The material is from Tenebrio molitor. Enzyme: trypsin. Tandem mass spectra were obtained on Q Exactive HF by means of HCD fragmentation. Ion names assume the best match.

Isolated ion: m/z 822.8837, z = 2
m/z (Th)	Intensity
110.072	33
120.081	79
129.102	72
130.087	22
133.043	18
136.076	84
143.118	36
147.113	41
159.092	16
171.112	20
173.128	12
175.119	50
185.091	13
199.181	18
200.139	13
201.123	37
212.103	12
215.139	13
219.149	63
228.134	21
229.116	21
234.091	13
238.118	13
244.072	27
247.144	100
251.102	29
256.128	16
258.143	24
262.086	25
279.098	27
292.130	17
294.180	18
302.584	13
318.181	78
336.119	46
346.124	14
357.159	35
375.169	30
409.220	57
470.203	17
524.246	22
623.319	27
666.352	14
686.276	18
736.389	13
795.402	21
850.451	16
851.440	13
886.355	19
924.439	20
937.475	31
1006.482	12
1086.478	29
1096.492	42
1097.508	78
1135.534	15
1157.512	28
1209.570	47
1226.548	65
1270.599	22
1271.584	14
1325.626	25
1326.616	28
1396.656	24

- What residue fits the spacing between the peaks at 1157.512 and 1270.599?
  Peak-to-peak difference 113.087; matches leucine or isoleucine (L/I), residue mass 113.084.

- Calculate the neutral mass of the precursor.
  From (m/z − 1.00728) × 2 we get 1643.753 Da.

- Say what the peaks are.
  y(1) 147.11, y(3) 470.20, y(5) 686.28, y(7) 886.36, y(9) 1086.48, y(10) 1157.51, y(11) 1270.60, b(2) 262.09, b(3) 375.17, y(1)-18 129.10, y(1)-17 130.09, b(2)-18 244.07, b(3)-18 357.16, a(1) 133.04, a(2) 234.09, int(ESE) 346.12, imm. Y 136.08

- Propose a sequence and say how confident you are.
  C[Carbamidomethyl]TILASLAESEYC[Carbamidomethyl]K - 99%

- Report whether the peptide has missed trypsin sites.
  No site was missed.

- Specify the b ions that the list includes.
  b2 and b3.

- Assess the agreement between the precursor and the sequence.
  The expected m/z is 822.8840, making the error -0.4 ppm.

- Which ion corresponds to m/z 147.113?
  You are looking at y(1) at m/z 147.113, which corresponds to the last residue (K), charge 1+.